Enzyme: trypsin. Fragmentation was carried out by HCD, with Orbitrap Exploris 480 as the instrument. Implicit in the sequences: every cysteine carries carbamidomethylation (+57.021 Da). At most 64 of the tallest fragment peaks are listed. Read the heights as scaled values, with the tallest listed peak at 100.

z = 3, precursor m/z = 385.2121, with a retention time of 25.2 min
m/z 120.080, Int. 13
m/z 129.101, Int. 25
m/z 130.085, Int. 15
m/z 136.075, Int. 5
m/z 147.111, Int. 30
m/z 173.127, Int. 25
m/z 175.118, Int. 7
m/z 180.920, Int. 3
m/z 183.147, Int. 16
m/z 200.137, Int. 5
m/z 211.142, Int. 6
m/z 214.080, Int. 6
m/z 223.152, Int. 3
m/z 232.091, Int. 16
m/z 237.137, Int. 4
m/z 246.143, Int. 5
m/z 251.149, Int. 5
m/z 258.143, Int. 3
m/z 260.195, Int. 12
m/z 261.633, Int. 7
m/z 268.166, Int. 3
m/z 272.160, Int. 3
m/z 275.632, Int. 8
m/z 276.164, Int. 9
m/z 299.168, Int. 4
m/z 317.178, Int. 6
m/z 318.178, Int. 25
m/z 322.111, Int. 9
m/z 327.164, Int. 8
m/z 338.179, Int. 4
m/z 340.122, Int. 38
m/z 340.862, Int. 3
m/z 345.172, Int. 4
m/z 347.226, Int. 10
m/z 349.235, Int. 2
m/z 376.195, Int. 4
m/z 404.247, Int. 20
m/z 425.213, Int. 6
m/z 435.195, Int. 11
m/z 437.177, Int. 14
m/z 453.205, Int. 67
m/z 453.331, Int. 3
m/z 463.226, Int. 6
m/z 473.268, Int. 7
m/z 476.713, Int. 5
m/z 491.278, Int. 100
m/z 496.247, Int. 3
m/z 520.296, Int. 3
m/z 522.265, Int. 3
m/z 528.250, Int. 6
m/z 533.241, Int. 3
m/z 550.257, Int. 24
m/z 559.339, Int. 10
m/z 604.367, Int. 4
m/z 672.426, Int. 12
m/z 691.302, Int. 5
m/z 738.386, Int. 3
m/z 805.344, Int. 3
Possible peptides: {"DSHLPISGSIK": 0.99}
Mods: none | Chemical formula: C50H84N14O17 | Theoretical neutral mass: 1152.6139 Da | Error: +0.5 ppm | Share of listed intensity explained: 69% | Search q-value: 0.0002 | Measured neutral mass: 1152.614 Da
Peak assignments:
129.101	y1-H2O
130.085	y1-NH3
147.111	y1
183.147	int(LP-CO)
211.142	int(LP)
214.080	int(SGS-H2O)
223.152	int(HL-CO)
232.091	int(SGS)
237.137	y5-H2O++
246.143	y5++
251.149	int(HL)
258.143	int(ISG)
260.195	y2
275.632	b5++
322.111	b3-H2O
338.179	int(SHL)
340.122	b3
345.172	int(ISGS)
347.226	y3
404.247	y4
425.213	a4
435.195	b4-H2O
453.205	b4
473.268	y5-H2O
491.278	y5
522.265	a5
550.257	b5
604.367	y6